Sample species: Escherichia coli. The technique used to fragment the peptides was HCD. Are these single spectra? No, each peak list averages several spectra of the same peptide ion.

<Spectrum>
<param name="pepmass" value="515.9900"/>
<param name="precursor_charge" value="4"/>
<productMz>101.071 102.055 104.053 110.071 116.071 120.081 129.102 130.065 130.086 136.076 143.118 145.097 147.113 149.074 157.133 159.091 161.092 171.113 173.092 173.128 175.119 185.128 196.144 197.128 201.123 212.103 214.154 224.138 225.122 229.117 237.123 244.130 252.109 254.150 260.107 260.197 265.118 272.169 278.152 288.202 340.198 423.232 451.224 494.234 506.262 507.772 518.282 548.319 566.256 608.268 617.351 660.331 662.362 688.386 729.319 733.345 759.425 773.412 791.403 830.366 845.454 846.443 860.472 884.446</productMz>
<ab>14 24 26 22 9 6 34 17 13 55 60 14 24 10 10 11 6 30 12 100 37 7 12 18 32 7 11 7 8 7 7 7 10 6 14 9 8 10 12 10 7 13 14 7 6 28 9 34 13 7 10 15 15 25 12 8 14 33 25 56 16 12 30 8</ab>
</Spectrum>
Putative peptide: LNHEWDEEYPNKVEMK
Reliability: 90%
Not ruled out: nothing close
Modified residues: none; Elemental formula: C91H133N23O30S; Taxon: Escherichia coli; Order not fixed by the main ion series: L1-H3, W5-Y9, P10-K12, V13-E14
Ion assignments: y1 +K (147.113); y2 +M (278.152); y4 +VE (506.262); y7 +PNK (845.454); y7^2 (423.232); y13^3 (566.256); b4 (494.234); y1-H2O (129.102); y1-NH3 (130.086); internal PNK (340.198); Imm-E (102.055); Imm-M (104.053); Imm-H (110.071); Imm-Y (136.076); Imm-W (159.091); y7+i (846.443)